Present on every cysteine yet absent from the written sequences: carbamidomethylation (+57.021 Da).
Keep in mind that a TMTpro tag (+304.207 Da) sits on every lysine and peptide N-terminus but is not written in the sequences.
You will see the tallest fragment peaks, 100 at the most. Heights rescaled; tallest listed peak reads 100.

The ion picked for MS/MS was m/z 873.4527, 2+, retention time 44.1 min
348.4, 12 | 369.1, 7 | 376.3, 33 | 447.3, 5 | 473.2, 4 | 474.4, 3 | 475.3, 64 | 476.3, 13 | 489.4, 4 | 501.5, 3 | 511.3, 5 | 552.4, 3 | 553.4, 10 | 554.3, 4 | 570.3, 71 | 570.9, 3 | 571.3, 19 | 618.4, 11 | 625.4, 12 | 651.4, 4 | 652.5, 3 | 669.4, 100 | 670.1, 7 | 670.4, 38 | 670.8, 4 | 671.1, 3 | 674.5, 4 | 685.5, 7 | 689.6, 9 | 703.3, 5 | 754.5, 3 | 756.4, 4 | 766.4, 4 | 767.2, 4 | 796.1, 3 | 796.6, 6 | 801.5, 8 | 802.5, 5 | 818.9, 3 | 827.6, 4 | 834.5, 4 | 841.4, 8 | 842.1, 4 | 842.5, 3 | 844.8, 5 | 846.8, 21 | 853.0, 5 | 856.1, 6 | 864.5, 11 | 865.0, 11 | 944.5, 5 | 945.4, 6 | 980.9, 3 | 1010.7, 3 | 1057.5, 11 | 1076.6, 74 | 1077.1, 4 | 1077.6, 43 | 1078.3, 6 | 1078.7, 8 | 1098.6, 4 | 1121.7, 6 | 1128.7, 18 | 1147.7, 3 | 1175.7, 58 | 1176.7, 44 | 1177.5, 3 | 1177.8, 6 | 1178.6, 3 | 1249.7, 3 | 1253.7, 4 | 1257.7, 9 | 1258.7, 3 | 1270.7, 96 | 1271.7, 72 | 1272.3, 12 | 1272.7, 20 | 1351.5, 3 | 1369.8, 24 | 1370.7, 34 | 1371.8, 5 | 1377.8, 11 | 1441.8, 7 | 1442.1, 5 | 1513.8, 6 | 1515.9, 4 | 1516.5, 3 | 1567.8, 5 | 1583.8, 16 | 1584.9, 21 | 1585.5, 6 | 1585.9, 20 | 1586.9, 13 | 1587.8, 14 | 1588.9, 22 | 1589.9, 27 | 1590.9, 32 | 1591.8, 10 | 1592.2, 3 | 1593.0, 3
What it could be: {"ALEASESEGAQPPR": "fairly high, 90%", "AVPTQCDVPPNSR isolated at M+1": "very low, 5%"}
More than one peptide fits the precursor and some of the fragments.
PTMs: only the fixed ones; Calculated mass: 1744.8916 Da; Bonds covered: 9 of 13; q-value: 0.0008; Taxon: Macaca mulatta; Observed mass: 1744.891 Da; Order not fixed by the main ion series: S5-E6, G9-A10, P12-R14
Peak labels under the best match: 369.1 -> y3 +PPR | 625.4 -> y6 +GAQ | 754.5 -> y7 +E | 841.4 -> y8 +S | 1057.5 -> y10 +SE | 1128.7 -> y11 +A | 1257.7 -> y12 +E | 1370.7 -> y13 +L | 376.3 -> b1 +A | 489.4 -> b2 +L | 618.4 -> b3 +E | 689.6 -> b4 +A | 1121.7 -> b8 | 1249.7 -> b10 +GA | 1377.8 -> b11 +Q | 348.4 -> a1 | 864.5 -> precursor-H2O²⁺ | 1258.7 -> y12 M+1 | 1371.8 -> y13 M+1

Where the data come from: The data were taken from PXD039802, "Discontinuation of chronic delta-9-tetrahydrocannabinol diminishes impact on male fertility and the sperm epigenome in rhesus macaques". The sample derives from Macaca mulatta. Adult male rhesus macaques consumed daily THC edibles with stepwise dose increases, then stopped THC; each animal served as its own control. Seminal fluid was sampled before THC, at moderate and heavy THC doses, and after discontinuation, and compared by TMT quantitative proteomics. Experimental condition: run type: fraction series; material: seminal fluid; mixed conditions: pre-THC, moderate THC, heavy THC and post-discontinuation samples plus pooled reference. Digested with trypsin. The experiment used Orbitrap Fusion as its mass spectrometer. Fragment masses are of low resolution, good to about 0.5 m/z.